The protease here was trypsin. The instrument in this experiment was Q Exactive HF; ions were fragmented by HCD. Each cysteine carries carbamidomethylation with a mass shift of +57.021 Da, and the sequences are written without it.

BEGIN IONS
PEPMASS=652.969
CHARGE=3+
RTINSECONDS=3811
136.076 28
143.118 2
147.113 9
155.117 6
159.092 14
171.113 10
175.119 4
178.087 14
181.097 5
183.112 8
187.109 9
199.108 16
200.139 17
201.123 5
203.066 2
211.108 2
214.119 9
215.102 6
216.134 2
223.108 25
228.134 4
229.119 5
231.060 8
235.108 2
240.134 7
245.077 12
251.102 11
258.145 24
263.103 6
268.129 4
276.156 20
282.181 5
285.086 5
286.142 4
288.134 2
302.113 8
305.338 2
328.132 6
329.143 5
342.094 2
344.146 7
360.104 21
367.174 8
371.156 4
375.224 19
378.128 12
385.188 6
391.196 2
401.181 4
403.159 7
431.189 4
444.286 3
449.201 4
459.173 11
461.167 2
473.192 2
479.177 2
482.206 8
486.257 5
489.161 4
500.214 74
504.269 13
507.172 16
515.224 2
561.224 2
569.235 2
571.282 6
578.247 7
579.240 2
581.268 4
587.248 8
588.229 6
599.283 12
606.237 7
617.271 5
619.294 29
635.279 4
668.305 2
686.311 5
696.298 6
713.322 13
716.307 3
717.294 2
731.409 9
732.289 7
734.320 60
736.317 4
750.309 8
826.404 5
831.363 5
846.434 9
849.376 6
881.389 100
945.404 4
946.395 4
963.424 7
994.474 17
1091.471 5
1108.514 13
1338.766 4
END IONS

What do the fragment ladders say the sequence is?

With m/z 652.969 and charge 3+, the precursor has a neutral mass of 1955.885 Da.

y ladder, starting at 19.018 for water plus a proton, read from the C-terminus:
y1 147.113: +128.095 = K
y2 276.156: +129.043 = E
y3 375.224: +99.068 = V
y4 504.269: +129.045 = E
y5 619.294: +115.025 = D
y6 734.320: +115.026 = D
y7 881.389: +147.069 = F
y8 994.474: +113.085 = L/I
y9 1108.514: +114.040 = N
The last y ion falls 848.38 short of MH+, which corresponds to a gap, left open

b series, read from the N-terminus, beginning at a proton (1.007):
b2 251.102: +250.095 = a gap that fits S + Y (order open)
b4 449.201: +198.099 = a gap that fits P + T (order open)
b5 635.279: +186.078 = W
b6 750.309: +115.030 = D
b7 849.376: +99.067 = V
b8 963.424: +114.048 = N

Together the steps give [gap 250.095][gap 198.099]WDVNLFDDEVEK, with each open stretch written as its mass. Read L as L or I.

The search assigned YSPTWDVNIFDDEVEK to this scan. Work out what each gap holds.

250.095 Da is YS, whose residues add up to 250.095.
198.099 Da is PT, whose residues add up to 198.100.
Peptide mass: 1955.879 Da (calculated).

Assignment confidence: almost certain
Peak assignments: y1 +K (147.113), y2 +E (276.156), y3 +V (375.224), y4 +E (504.269), y5 +D (619.294), y6 +D (734.320), y7 +F (881.389), y8 +I (994.474), y9 +N (1108.514), b2 +YS (251.102), b4 +PT (449.201), b5 +W (635.279), b6 +D (750.309), b7 +V (849.376), b8 +N (963.424), y2-H2O (258.145), y4-H2O (486.257), y6-H2O (716.307), y6-NH3 (717.294), b4-H2O (431.189), b5-H2O (617.271), b7-H2O (831.363), b8-H2O (945.404), b8-NH3 (946.395), a2 (223.108), internal PT-CO (171.113), internal PT-H2O (181.097), internal DV-CO (187.109), internal PT (199.108), internal NI-CO (200.139), internal EV-CO (201.123), internal DD-CO (203.066), internal EV-H2O (211.108), internal VN (214.119), internal DV (215.102), internal NI (228.134), internal EV (229.119), internal DD (231.060), internal FD-CO (235.108), internal DE (245.077), internal FD (263.103), internal SPT-H2O (268.129), internal SPT (286.142), internal TW (288.134), internal WD (302.113), internal DVN (329.143), internal DDE-H2O (342.094), internal DEV (344.146), internal DDE (360.104), internal PTW-H2O (367.174), internal FDD (378.128), internal PTW (385.188), internal WDV (401.181), internal TWD (403.159), internal DDEV (459.173), internal PTWD (500.214), internal FDDE (507.172), internal WDVN (515.224), internal PTWDV (599.283), internal PTWDVN (713.322), Imm-Y (136.076), Imm-W (159.092)